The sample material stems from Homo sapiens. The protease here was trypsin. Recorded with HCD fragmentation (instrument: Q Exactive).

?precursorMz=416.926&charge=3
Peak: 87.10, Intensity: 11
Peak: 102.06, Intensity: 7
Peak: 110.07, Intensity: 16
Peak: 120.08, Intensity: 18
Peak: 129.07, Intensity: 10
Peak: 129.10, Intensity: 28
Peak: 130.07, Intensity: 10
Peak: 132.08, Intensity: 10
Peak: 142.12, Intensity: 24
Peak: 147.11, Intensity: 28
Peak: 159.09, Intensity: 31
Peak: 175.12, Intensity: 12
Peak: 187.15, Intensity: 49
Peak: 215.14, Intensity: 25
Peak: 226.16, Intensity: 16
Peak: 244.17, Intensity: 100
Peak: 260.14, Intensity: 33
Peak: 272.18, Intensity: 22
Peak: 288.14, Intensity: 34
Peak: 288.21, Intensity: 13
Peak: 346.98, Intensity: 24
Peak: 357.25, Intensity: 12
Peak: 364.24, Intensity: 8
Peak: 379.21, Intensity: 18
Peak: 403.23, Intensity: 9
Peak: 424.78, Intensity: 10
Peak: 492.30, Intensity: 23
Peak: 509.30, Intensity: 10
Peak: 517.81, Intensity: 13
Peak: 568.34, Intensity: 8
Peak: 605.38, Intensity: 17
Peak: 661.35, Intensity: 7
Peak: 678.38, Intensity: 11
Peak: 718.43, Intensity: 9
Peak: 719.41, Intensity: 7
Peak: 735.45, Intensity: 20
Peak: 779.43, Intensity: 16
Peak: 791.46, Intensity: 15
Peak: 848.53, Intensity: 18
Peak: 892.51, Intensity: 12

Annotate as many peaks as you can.
147.11 y1
244.17 y2
357.25 y3
735.45 y6
848.53 y7
424.78 y7^2
517.81 y8^2
568.34 y9^2
215.14 b2
779.43 b6
892.51 b7
129.10 y1-H2O
226.16 y2-H2O
718.43 y6-NH3
509.30 y8-NH3^2
187.15 a2
260.14 int(TW-CO)
288.14 int(TW)
364.24 int(HLI)
379.21 int(IQH)
492.30 int(IQHL)
110.07 H immonium
159.09 W immonium

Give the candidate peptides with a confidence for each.
ITWIQHLIPK - 0.99